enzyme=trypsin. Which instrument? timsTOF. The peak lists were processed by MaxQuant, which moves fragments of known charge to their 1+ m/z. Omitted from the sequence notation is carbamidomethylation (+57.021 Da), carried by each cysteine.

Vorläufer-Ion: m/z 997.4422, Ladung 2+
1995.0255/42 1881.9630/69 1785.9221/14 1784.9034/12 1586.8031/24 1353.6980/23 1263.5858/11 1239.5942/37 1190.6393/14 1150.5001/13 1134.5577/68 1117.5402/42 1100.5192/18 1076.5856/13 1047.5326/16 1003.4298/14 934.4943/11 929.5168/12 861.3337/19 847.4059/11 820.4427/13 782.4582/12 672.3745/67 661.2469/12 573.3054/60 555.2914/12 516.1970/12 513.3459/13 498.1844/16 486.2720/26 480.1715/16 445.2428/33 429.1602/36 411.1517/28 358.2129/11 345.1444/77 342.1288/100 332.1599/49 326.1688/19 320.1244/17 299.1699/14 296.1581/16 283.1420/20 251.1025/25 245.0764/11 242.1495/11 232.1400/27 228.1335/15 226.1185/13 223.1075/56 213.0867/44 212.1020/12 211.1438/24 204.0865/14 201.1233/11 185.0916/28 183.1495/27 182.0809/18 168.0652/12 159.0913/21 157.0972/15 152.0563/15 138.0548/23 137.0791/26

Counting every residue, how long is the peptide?
17 residues long.

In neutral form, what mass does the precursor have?
1992.870 Da, the result of (m/z minus 1.00728) times 2.

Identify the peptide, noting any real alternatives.
SPFLQVFNNSPDESSYY
How sure: high, 99%

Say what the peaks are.
int. PDE at 342.1288 | y_2 at 345.1444 | b_10 at 1134.5577 | b_6 at 672.3745 | b_5 at 573.3054 | b_3 at 332.1599 | b_10-NH3 at 1117.5402 | int. SPDE at 429.1602 | b_4 at 445.2428 | b_2 at 185.0916 | int. PFLQ at 486.2720 | y_1 at 182.0809 | b_9 at 1047.5326 | a_2 at 157.0972 | b_5-H2O at 555.2914 | int. PDESS at 516.1970 | int. PFL at 358.2129

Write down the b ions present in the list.
b2, b3, b4, b5, b6, b9 and b10.

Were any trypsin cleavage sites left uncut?
Count: 0.

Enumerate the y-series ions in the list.
y1 and y2.